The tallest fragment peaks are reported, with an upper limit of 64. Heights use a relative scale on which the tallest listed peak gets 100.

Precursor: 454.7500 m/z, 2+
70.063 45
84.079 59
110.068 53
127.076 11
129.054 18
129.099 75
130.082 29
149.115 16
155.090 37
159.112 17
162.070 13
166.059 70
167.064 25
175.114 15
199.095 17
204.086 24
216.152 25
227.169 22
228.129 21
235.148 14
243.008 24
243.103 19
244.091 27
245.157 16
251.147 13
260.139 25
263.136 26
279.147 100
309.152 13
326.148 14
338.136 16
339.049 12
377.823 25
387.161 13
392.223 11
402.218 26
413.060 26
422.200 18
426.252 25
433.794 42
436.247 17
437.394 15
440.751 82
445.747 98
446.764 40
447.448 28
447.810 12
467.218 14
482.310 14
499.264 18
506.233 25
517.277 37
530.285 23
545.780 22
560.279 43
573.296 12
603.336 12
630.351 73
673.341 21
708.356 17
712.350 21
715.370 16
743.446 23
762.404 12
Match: (fo)-HLIQNGAK (85%)
PTMs: formylation on the N-terminus
Monoisotopic mass: 907.4876 Da
Matched intensity: 29%
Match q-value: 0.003
Protein: Phosphoglycerate kinase (L484_003011, W9R524)
Protein positions: 123-130
Measured neutral mass: 907.485 Da
Peak assignments: 279.15: b2, 445.75: parent-H2O++, 630.35: y6, 166.06: b1, 110.07: H immonium, 517.28: y5, 743.45: y7, 673.34: b6-H2O, 309.15: b5-NH3++, 251.15: a2, 762.40: b7, 392.22: b3

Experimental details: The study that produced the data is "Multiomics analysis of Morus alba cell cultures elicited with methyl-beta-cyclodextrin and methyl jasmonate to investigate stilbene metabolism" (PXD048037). Organism: Morus alba. The sample: material: suspension culture cells; extract: total protein, phenol extraction, tryptic digest. Digestion enzyme: trypsin. Fragmentation: CID; instrument: 6550 iFunnel Q-TOF LC/MS.